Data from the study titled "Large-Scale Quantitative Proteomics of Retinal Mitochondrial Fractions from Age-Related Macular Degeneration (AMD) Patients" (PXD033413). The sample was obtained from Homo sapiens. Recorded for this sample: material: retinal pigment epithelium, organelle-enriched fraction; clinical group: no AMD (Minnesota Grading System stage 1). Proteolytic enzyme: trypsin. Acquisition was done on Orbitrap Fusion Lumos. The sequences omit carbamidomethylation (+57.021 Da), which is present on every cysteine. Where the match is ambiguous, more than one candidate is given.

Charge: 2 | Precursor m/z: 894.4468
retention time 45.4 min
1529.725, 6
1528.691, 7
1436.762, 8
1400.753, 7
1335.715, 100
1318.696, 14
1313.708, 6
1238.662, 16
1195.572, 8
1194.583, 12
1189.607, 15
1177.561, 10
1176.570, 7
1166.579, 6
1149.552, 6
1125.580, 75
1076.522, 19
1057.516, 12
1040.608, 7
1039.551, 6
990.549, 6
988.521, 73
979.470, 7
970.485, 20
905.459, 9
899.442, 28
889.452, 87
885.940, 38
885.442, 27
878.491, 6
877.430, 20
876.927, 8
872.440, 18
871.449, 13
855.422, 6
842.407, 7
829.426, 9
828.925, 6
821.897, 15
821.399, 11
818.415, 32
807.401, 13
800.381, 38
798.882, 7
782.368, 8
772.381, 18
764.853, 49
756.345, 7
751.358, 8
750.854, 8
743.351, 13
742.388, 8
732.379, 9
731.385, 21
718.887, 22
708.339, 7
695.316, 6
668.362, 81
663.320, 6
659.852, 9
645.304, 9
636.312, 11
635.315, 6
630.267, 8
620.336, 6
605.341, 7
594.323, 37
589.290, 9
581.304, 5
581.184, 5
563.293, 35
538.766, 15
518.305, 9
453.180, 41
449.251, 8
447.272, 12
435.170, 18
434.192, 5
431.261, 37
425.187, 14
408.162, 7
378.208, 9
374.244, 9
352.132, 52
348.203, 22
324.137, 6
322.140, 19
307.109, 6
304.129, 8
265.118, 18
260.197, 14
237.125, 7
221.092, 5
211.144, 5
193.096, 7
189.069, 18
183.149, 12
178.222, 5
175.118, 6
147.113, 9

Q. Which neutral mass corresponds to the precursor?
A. Take the m/z, subtract 1.00728, multiply what remains by 2, and you get 1786.879 Da.

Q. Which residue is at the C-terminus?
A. Lysine (K).

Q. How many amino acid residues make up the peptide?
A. Length: 16 residues.

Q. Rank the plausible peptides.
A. MGYTPLHVASHYGNIK
Match confidence: 99%

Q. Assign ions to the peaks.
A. 147.113 is y1+ | 183.149 is int PL-CO | 189.069 is b2+ | 193.096 is int GY-CO | 211.144 is int PL | 221.092 is int GY | 237.125 is int YT-CO | 260.197 is y2+ | 265.118 is int YT | 304.129 is int GYT-H2O | 322.140 is int GYT | 324.137 is a3+ | 348.203 is int PLH | 352.132 is b3+ | 374.244 is y3+ | 425.187 is a4+ | 431.261 is y4+ | 435.170 is b4-H2O+ | 447.272 is int PLHV | 449.251 is int TPLH | 453.180 is b4+ | 518.305 is int PLHVA | 563.293 is y10++ | 594.323 is y5+ | 605.341 is int PLHVAS | 645.304 is b6-H2O+ | 659.852 is y12-NH3++ | 663.320 is b6+ | 668.362 is y12++ | 718.887 is y13++ | 731.385 is y6+ | 756.345 is b14-NH3++ | 764.853 is b14++ | 772.381 is a7+ | 782.368 is b7-H2O+ | 800.381 is b7+ | 818.415 is y7+ | 821.399 is b15++ | 821.897 is b15++ M+1 | 828.925 is y15++ | 829.426 is y15++ M+1 | 871.449 is y8-H2O+ | 885.442 is parent-H2O++ | 885.940 is parent-NH3++ | 889.452 is y8+ | 899.442 is b8+ | 970.485 is b9+ | 988.521 is y9+ | 1057.516 is b10+ | 1125.580 is y10+ | 1166.579 is a11+ | 1176.570 is b11-H2O+ | 1194.583 is b11+ | 1238.662 is y11+ | 1318.696 is y12-NH3+ | 1335.715 is y12+ | 1436.762 is y13+ | 1528.691 is b14+

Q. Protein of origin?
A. Ankyrin-1 (ANK1, P16157), residues 700 to 715.

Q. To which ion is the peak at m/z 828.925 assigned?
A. Ion: y15++. m/z: 828.925. Corresponds to the last 15 residues (GYTPLHVASHYGNIK), charge 2+.

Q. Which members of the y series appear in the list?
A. y1, y2, y3, y4, y5, y6, y7, y8, y9, y10, y11, y12, y13 and y15.

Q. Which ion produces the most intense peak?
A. Peak at m/z 1335.715, assigned y12+: the last 12 residues (PLHVASHYGNIK), charge 1+.